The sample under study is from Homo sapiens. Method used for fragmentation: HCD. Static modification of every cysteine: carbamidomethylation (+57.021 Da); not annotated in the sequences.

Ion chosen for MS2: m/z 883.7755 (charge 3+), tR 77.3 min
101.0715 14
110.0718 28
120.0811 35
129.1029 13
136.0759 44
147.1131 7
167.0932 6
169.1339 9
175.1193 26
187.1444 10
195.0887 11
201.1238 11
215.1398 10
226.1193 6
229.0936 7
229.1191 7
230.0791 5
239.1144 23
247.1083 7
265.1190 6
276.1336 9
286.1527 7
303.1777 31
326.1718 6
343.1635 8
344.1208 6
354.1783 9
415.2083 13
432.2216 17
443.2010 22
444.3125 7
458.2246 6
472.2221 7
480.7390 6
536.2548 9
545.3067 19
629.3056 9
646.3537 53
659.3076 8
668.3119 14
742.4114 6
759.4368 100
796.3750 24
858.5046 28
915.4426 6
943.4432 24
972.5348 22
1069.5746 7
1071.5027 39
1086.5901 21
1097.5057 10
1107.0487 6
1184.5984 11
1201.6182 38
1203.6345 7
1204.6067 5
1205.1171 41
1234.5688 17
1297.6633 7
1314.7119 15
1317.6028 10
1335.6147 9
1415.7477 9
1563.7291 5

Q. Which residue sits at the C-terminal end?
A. R, that is, arginine.

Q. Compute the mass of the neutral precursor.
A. 2648.305 Da. Working: subtract the proton mass 1.00728 from the m/z, then multiply by 3.

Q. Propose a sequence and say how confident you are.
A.
* ASFHPQQFQYTLDNNVLTLEQR (0.99)

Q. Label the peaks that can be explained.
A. 175.12 = y1 +R | 303.18 = y2 +Q | 432.22 = y3 +E | 545.31 = y4 +L | 646.35 = y5 +T | 759.44 = y6 +L | 858.50 = y7 +V | 1086.59 = y9 +NN | 1201.62 = y10 +D | 1314.71 = y11 +L | 1415.75 = y12 +T | 443.20 = b4 | 668.31 = b6 +PQ | 796.38 = b7 +Q | 943.44 = b8 +F | 472.22 = b8 2+ | 1071.50 = b9 +Q | 536.25 = b9 2+ | 1234.57 = b10 +Y | 1335.61 = b11 +T | 1563.73 = b13 +LD | 286.15 = y2-NH3 | 742.41 = y6-NH3 | 1069.57 = y9-NH3 | 1184.60 = y10-NH3 | 1317.60 = b11-H2O | 659.31 = b11-H2O 2+ | 415.21 = a4 | 915.44 = a8 | 187.14 = TL-CO internal | 201.12 = LD-CO internal | 215.14 = TL internal | 226.12 = PQ internal | 229.09 = NN internal | 229.12 = LD internal | 230.08 = DN internal | 247.11 = YT-H2O internal | 265.12 = YT internal | 276.13 = QF internal | 343.16 = LDN internal | 344.12 = DNN internal | 354.18 = PQQ internal | 629.31 = PQQFQ internal | 101.07 = immonium Q | 110.07 = immonium H | 120.08 = immonium F | 136.08 = immonium Y

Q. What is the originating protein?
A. Phytanoyl-CoA dioxygenase, peroxisomal (PHYH, O14832), residues 37 to 58.